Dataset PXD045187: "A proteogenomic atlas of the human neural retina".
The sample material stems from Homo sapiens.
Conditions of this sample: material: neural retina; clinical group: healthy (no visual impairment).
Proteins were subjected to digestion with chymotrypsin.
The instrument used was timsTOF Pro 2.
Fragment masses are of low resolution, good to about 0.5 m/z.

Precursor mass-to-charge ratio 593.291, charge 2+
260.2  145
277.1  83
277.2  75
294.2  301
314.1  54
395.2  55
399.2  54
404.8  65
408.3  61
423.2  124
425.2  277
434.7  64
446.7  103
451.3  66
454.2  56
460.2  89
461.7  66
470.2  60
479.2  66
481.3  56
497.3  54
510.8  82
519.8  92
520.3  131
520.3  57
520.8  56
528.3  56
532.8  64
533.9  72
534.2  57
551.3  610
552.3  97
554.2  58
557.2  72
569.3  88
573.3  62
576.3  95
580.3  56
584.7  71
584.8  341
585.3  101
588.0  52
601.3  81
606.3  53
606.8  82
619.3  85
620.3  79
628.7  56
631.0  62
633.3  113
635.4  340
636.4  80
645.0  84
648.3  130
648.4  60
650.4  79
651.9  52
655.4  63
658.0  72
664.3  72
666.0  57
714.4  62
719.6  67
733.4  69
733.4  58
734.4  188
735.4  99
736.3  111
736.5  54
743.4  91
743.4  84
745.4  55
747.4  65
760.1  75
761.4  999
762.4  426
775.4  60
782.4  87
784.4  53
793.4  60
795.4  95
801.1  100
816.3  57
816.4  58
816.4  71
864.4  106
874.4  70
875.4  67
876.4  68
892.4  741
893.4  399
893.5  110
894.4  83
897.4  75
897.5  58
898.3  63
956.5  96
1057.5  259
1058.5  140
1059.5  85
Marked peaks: 294.2 y2, 425.2 y3, 635.4 y5, 782.4 y6, 897.4 y7, 1057.5 y8, 551.3 b4, 648.3 b5, 761.4 b6, 892.4 b7, 446.7 b7²⁺, 510.8 b8²⁺, 277.1 y2-NH3, 408.3 y3-NH3, 534.2 b4-NH3, 743.4 b6-H2O, 874.4 b7-H2O, 733.4 a6, 864.4 a7, 520.3 y4-H2O or y8-H2O²⁺, 552.3 b4+i, 636.4 y5+i, 762.4 b6+i, 893.4 b7+i, 1058.5 y8+i
Top candidate: KC[Carbamidomethyl]DFPIMKF
Confidence: 99%
Modified residues: carbamidomethylation on C2
Formula: C55H84N12O13S2
Monoisotopic mass: 1184.5722 Da
Share of listed intensity explained: 50%
Backbone bonds with an ion: 8 of 8
Protein's organism: Homo sapiens
Measured neutral mass: 1184.567 Da